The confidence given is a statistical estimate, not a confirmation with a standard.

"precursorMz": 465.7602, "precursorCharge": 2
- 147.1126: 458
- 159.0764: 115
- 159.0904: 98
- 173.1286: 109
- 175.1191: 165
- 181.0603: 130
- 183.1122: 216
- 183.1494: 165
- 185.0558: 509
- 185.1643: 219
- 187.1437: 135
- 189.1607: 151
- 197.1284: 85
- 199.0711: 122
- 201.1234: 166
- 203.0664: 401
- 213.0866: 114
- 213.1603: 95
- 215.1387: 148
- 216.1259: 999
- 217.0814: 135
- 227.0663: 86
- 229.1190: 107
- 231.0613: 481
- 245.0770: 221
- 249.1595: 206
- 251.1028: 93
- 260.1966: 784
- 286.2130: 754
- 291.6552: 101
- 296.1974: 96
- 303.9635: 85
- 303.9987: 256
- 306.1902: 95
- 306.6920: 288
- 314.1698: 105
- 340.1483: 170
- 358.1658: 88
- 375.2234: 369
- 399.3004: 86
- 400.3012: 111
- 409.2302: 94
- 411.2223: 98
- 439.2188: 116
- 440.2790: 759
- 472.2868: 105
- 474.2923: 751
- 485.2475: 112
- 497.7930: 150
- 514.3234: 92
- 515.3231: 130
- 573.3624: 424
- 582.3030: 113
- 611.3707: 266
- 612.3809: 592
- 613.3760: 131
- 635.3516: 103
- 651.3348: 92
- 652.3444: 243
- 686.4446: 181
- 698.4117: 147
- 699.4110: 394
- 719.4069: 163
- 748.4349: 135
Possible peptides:
* EDLVVDLK (99%)
Modifications: none
Elemental formula: C41H71N9O15
Calculated monoisotopic mass: 929.5070 Da
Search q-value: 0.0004
Organism: Bos taurus
Neutral mass: 929.506 Da
Residues the ladder does not order: E1-D2
Labelled peaks:
- 147.1126: 458 y1
- 159.0764: 115 unknown
- 159.0904: 98 unknown
- 173.1286: 109 unknown
- 175.1191: 165 unknown
- 181.0603: 130 unknown
- 183.1122: 216 unknown
- 183.1494: 165 unknown
- 185.0558: 509 unknown
- 185.1643: 219 unknown
- 187.1437: 135 unknown
- 189.1607: 151 unknown
- 197.1284: 85 unknown
- 199.0711: 122 unknown
- 201.1234: 166 unknown
- 203.0664: 401 unknown
- 213.0866: 114 unknown
- 213.1603: 95 unknown
- 215.1387: 148 unknown
- 216.1259: 999 unknown
- 217.0814: 135 a2
- 227.0663: 86 b2-18
- 229.1190: 107 unknown
- 231.0613: 481 unknown
- 245.0770: 221 b2
- 249.1595: 206 unknown
- 251.1028: 93 unknown
- 260.1966: 784 y2
- 286.2130: 754 unknown
- 291.6552: 101 unknown
- 296.1974: 96 unknown
- 303.9635: 85 unknown
- 303.9987: 256 unknown
- 306.1902: 95 unknown
- 306.6920: 288 unknown
- 314.1698: 105 int(VVD)
- 340.1483: 170 b3-18
- 358.1658: 88 unknown
- 375.2234: 369 y3
- 399.3004: 86 unknown
- 400.3012: 111 unknown
- 409.2302: 94 unknown
- 411.2223: 98 unknown
- 439.2188: 116 b4-18
- 440.2790: 759 unknown
- 472.2868: 105 unknown
- 474.2923: 751 y4
- 485.2475: 112 unknown
- 497.7930: 150 unknown
- 514.3234: 92 unknown
- 515.3231: 130 unknown
- 573.3624: 424 y5
- 582.3030: 113 unknown
- 611.3707: 266 unknown
- 612.3809: 592 unknown
- 613.3760: 131 unknown
- 635.3516: 103 unknown
- 651.3348: 92 unknown
- 652.3444: 243 unknown
- 686.4446: 181 y6
- 698.4117: 147 unknown
- 699.4110: 394 unknown
- 719.4069: 163 unknown
- 748.4349: 135 unknown

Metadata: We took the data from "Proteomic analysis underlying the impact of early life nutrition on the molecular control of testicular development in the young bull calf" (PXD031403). The biological material was derived from Bos taurus. Enzyme: trypsin. MS2 spectra: HCD, acquired on Q Exactive.